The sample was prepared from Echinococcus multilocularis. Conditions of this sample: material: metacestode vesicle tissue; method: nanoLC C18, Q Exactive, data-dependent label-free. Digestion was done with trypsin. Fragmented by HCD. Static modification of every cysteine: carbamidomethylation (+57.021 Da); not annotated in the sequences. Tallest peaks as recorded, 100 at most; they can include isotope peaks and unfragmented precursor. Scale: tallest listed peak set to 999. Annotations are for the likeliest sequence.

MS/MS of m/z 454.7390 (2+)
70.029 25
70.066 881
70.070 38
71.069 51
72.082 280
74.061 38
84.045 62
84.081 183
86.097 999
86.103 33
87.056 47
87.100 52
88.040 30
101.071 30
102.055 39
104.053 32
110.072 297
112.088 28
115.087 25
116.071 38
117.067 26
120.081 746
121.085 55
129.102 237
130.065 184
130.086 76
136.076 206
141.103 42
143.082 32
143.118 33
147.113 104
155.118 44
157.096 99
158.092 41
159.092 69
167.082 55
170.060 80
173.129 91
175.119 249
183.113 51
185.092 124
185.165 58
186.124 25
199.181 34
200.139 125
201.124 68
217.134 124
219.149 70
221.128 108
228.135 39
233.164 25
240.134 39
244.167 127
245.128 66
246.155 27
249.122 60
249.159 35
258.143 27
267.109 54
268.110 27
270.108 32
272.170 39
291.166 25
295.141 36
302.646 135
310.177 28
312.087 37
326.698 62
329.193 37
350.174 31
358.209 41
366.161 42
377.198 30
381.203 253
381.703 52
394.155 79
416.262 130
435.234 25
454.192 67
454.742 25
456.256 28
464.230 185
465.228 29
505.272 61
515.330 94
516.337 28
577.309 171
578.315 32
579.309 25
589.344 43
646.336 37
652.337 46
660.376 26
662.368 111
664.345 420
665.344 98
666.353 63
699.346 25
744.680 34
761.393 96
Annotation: y1 +R 175.119; y2 +A 246.155; y3 +M 377.198; y4 +S 464.230; y5 +L 577.309; y6 +S 664.345; y7 +P 761.393; y7 2+ 381.203; b2 +FP 245.128; y1-NH3 158.092; y6-H2O 646.336; a2 217.134; internal PS-CO 157.096; internal PS-H2O 167.082; internal SL-CO 173.129; internal SL-H2O 183.113; internal PS 185.092; internal SL 201.124; imm. P 70.066; imm. L/I 86.097; imm. M 104.053; imm. R-NH3 112.088; imm. F 120.081; imm. P 13C 71.069; imm. L/I 13C 87.100; imm. F 13C 121.085; y7 2+ 13C 381.703; y5 13C 578.315; y6 13C 665.344; y6 13C2 666.353
Candidate: FPSLSMAR
Match confidence: very likely, 90%
PTMs: none
Formula: C40H65N11O11S
Monoisotopic mass: 907.4586 Da
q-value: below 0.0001
From protein: Glycosylphosphatidylinositol anchor attachment 1 (EmuJ_000167400, A0A087W019)
Location: 220-227
Observed mass: 907.463 Da
Stretches of unproven order: none